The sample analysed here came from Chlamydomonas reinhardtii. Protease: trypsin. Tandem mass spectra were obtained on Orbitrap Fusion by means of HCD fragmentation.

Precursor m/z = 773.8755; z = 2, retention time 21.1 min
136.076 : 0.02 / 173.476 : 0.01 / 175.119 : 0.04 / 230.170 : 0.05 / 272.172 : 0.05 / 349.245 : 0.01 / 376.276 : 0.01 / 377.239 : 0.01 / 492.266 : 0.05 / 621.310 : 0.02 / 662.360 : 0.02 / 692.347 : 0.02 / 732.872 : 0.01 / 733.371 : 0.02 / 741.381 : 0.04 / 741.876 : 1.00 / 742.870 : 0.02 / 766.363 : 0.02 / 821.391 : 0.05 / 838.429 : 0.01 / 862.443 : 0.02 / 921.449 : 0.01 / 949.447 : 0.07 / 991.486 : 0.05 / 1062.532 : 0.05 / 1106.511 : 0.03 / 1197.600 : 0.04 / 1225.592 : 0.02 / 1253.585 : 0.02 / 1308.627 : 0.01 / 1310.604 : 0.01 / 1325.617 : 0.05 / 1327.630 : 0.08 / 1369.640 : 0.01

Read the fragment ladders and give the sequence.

Precursor neutral mass is 1545.736 Da (m/z 773.8755, charge state 2+).

b series from the N-terminal end, starting value H+ (1.007):
b1 377.239: +376.232 = F with the terminal +229.16
b2 492.266: +115.027 = D
b3 621.310: +129.044 = E
b4 692.347: +71.037 = A
b5 821.391: +129.044 = E
b6 949.447: +128.056 = Q
b7 1062.532: +113.085 = L/I
b8 1225.592: +163.060 = Y
Beyond the last b ion, up to the whole peptide (MH+, less water): 303.14 = a gap that fits M(+15.99) + R (order open)

From these steps alone: [+229.1629]-FDEAEQLY<303.14>. Read L as L or I.

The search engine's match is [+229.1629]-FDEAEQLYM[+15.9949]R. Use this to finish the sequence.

303.14 Da is M[+15.9949]R, whose residues add up to 303.137.
The whole peptide comes to 1545.734 Da, against 1545.736 measured.

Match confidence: high
Peak identities:
* 741.88 = parent-CH4SO++
* 949.45 = b6
* 1062.53 = b7
* 492.27 = b2
* 230.17 = cleaved tag
* 991.49 = y8-CH4SO
* 821.39 = b5
* 1197.60 = a8
* 175.12 = y1
* 1106.51 = y9-CH4SO
* 692.35 = b4
* 621.31 = b3
* 862.44 = y7-CH4SO
* 136.08 = imm Y
* 1225.59 = b8
* 662.36 = y5-CH4SO
* 377.24 = b1
* 349.25 = a1
* 1308.63 = b9-CH4SO
* 921.45 = a6